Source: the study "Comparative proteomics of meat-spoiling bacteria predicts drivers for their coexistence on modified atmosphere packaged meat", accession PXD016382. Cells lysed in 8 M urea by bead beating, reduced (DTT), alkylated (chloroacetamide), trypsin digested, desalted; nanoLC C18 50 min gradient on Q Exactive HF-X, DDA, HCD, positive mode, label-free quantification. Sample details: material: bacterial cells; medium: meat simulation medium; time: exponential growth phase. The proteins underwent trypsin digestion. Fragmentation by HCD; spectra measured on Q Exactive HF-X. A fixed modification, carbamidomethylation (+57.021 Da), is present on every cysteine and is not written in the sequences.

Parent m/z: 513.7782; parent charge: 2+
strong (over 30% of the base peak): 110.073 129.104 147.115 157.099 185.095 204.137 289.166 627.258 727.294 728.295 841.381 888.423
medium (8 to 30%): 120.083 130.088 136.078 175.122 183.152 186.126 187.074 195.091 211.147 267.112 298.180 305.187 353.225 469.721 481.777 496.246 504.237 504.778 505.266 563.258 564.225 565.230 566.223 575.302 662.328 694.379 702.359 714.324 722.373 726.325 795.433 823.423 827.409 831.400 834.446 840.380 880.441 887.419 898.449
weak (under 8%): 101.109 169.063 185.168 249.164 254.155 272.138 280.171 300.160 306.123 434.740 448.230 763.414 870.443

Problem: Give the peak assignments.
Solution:
y(1)	147.115
y(2)	204.137
y(3)	305.187
y(8)	870.443
b(5)	575.302
b(6)	722.373
b(7)	823.423
b(8)	880.441
y(1)-H2O	129.104
y(1)-NH3	130.088
y(2)-H2O	186.126
a(6)	694.379
p-H2O 2+	504.778
p-NH3 2+	505.266
imm. K	101.109
imm. F	120.083
imm. Y	136.078

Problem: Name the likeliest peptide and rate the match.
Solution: RPTGYFTGK
Certainty: very high, 98%